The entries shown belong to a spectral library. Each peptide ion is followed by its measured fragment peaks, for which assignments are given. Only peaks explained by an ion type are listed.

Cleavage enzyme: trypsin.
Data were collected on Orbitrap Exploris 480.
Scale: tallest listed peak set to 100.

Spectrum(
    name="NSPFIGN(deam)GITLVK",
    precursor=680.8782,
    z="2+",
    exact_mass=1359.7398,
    peak_mz=[1115.584, 802.466, 915.552, 120.081, 1159.673, 1062.617, 1097.573, 630.418, 745.447, 174.088, 460.314],
    y=[100, 35, 25, 20, 18, 18, 16, 7, 5, 5, 4],
    ion=["b11", "y8", "y9", "imm(F)", "y11", "y10", "b11-H2O", "y6", "y7", "a2", "y4"]
)
ID confidence: very high